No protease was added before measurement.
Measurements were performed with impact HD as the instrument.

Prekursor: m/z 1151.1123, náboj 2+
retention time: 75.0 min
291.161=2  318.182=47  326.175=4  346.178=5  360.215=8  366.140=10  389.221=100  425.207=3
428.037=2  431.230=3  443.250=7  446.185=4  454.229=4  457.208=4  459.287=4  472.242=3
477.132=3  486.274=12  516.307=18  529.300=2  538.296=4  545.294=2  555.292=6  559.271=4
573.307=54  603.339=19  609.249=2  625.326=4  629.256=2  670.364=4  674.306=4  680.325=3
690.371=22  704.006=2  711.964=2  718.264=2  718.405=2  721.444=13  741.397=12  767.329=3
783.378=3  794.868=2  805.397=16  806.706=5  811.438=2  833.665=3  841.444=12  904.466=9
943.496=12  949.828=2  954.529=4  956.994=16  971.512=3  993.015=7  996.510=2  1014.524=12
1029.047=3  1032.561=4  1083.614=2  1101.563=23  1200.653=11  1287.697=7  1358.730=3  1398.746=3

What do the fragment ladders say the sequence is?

The precursor ion (m/z 1151.1123, charge 2+) has a neutral mass of 2300.210 Da.

From a start of water plus a proton (19.018), the y ions read from the C-terminal end:
y ion 360.215: +341.197 = an unread stretch
y ion 459.287: +99.072 = V
y ion 516.307: +57.020 = G
y ion 603.339: +87.032 = S
y ion 690.371: +87.032 = S
y ion 805.397: +115.026 = D
y ion 904.466: +99.069 = V
y ion 1032.561: +128.095 = K
y ion 1200.653: +168.092 = a gap that fits A + P (order open)
y ion 1287.697: +87.044 = S
y ion 1358.730: +71.033 = A
From the last y ion up to MH+: 942.49 = an unread stretch

b ions read from the N-terminal end; the starting point is a proton (1.007):
b ion 318.182: +317.175 = an unread stretch
b ion 389.221: +71.039 = A
b ion 486.274: +97.053 = P
b ion 573.307: +87.033 = S
b ion 670.364: +97.057 = P
b ion 741.397: +71.033 = A
b ion 943.496: +202.099 = maybe T + T
b ion 1014.524: +71.028 = A
b ion 1101.563: +87.039 = S

The steps fix <gap 317.175>APSPA<gap 202.099>AS<gap 168.092>KVDSSGV<gap 341.197>, where a mass stands for residues that they leave open.

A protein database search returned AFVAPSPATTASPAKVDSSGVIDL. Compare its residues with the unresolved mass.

The gap of 317.175 is AFV, calculated 317.174.
The gap of 202.099 is TT, calculated 202.095.
The gap of 168.092 is PA, calculated 168.090.
The gap of 341.197 is IDL, calculated 341.195.
Peptide mass: 2300.190 Da (calculated).

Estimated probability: 99%
Marked peaks:
360.22: y3 +IDL
459.29: y4 +V
516.31: y5 +G
603.34: y6 +S
690.37: y7 +S
805.40: y8 +D
904.47: y9 +V
1032.56: y10 +K
1200.65: y12 +PA
1287.70: y13 +S
1358.73: y14 +A
956.99: y20 2+
318.18: b3 +AFV
389.22: b4 +A
486.27: b5 +P
573.31: b6 +S
670.36: b7 +P
741.40: b8 +A
943.50: b10 +TT
1014.52: b11 +A
1101.56: b12 +S
971.51: b21 2+
555.29: b6-H2O
996.51: b11-H2O
454.23: internal PSPAT